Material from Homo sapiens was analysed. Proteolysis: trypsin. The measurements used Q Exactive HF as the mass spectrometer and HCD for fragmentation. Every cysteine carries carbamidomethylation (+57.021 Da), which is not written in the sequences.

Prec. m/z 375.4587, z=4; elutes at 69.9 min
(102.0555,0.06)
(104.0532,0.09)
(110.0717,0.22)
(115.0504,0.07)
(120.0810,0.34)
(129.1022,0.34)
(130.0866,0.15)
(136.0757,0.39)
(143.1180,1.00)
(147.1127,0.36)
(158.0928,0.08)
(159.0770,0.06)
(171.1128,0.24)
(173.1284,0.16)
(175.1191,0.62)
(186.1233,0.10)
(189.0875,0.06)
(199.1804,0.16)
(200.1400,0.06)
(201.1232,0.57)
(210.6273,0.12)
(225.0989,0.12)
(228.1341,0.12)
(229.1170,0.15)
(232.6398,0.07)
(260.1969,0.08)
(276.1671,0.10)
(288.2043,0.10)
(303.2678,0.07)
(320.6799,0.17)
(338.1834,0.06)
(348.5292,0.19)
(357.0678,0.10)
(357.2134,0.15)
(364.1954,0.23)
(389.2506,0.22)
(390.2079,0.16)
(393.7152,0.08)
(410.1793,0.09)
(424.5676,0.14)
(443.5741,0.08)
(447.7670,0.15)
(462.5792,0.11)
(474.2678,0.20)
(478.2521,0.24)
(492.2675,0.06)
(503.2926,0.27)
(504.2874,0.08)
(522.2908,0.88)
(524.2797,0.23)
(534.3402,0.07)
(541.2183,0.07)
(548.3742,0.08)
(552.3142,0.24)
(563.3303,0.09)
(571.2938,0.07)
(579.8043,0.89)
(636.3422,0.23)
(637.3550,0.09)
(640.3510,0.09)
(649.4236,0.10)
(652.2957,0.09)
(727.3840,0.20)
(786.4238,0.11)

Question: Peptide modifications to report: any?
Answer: Modifications to report: none.

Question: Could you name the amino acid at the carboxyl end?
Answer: The residue is arginine (R).

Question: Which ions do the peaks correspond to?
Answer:
immonium H: 110.0717
internal GG: 115.0504
immonium Y: 136.0757
a2: 143.1180
y1-NH3: 158.0928
b2: 171.1128
y1: 175.1191
y3-H2O(2+): 186.1233
a3: 200.1400
internal LD-CO: 201.1232
b3: 228.1341
internal LD: 229.1170
y2: 276.1671
y8(3+): 348.5292
y3: 389.2506
y6(2+): 393.7152
y10(3+): 424.5676
y11(3+): 443.5741
y12(3+): 462.5792
internal TRPH: 492.2675
y8(2+): 522.2908
y4: 552.3142
y9-NH3(2+): 571.2938
y9(2+): 579.8043
y10(2+): 636.3422
y6: 786.4238

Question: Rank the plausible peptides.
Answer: LGGLDTRPHYITR
Match probability: 99%

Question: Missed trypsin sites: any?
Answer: Count: 0.

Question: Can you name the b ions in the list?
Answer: b2 and b3.

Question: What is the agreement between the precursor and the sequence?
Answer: Theoretical m/z 375.4586; mass error +0.3 ppm.